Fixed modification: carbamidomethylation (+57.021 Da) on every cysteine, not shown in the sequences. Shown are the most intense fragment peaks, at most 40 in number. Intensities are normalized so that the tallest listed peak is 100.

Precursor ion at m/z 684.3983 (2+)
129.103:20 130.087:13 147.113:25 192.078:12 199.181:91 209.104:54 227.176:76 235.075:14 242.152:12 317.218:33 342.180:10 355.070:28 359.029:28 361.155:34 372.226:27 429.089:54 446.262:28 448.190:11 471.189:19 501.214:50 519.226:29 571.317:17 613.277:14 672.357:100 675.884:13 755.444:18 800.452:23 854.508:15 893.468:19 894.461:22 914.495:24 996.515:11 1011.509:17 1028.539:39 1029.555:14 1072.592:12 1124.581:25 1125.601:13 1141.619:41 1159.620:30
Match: LIINNKPEEGLK
Chance of being right: 99%
Modified residues: none
Chemical formula: C61H106N16O19
Monoisotopic mass: 1366.7820 Da
Marked peaks: y1-H2O 129.10, y1-NH3 130.09, y1 147.11, a2 199.18, b2 227.18, y3 317.22, int INN 342.18, y4 446.26, y10^2+ 571.32, y6 672.36, prec-NH3^2+ 675.88, y7 800.45, y8 914.50, y9-NH3 1011.51, y9 1028.54, y10 1141.62

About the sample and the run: Sample species: Homo sapiens. Fragment ions were generated by HCD.